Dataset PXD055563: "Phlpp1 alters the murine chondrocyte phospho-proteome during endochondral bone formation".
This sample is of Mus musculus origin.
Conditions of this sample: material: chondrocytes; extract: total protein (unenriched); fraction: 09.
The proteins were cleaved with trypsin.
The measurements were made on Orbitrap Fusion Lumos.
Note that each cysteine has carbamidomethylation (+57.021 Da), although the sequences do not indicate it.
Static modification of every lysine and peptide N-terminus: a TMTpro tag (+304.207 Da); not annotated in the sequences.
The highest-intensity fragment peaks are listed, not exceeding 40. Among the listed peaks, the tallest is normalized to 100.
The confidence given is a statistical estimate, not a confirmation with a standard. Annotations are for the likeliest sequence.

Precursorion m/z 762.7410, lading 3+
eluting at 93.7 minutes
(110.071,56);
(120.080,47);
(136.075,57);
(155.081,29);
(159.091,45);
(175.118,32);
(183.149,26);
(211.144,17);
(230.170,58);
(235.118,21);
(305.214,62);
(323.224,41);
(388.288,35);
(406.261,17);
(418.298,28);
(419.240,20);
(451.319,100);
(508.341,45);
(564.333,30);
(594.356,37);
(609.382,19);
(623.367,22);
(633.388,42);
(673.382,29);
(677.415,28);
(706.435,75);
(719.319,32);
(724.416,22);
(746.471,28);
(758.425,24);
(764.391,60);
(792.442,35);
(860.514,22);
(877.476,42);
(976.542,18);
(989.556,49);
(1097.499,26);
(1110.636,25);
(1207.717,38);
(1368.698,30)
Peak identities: 451.319: y(1), 508.341: y(2), 623.367: y(3), 724.416: y(4), 418.298: b(1), 633.388: b(3), 746.471: b(4), 860.514: b(5), 989.556: b(6), 159.091: immonium W, 305.214: intact tag
Putative peptide: LQSINEWASQTTDGK
Probability correct: 90%
PTMs: only the fixed ones | Theoretical neutral mass: 2285.2149 Da | Intensity explained: 32% | Cleavages seen: 9 of 14 | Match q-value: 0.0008 | Protein: Serpin H1 (Serpinh1, P19324) | Organism: Mus musculus | Residues the ladder does not order: Q2-S3, W7-T11